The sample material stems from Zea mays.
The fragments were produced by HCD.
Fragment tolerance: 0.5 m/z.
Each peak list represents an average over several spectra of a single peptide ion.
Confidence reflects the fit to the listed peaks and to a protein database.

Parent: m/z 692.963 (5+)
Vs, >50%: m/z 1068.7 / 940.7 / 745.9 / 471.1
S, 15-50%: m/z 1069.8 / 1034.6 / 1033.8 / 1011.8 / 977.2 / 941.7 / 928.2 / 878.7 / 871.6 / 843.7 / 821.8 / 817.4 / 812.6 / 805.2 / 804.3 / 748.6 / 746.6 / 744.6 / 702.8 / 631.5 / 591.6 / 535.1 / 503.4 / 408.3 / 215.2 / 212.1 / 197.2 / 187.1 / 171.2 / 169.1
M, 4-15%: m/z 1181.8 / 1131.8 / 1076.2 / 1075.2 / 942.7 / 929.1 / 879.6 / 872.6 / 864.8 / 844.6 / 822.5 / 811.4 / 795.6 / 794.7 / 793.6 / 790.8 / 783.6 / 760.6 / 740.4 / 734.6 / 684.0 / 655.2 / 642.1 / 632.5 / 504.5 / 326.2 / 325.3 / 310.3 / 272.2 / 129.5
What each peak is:
y_4: 503.4
y_5: 631.5
y_6: 744.6
y_7: 843.7
y_8: 940.7
y_9: 1011.8
y_10: 1068.7
y_10 2+: 535.1
y_11: 1181.8
y_11 2+: 591.6
y_12 2+: 642.1
y_15 2+: 804.3
b_2: 171.2
b_7: 793.6
b_15 2+: 878.7
b_16 2+: 928.2
b_18 2+: 1033.8
b_20-H2O 2+: 1131.8
y_8 2+ or b_8 2+: 471.1
y_5 M+1: 632.5
y_8 M+1: 941.7
y_10 M+1: 1069.8
Assignment: LGADWLHM[Oxidation]DIMDGHFVPNLTIGAPVIQSLRK, 50% or LGADWLHMDIM[Oxidation]DGHFVPNLTIGAPVIQSLRK, 45%
Positional isomers that this scan does not fully resolve.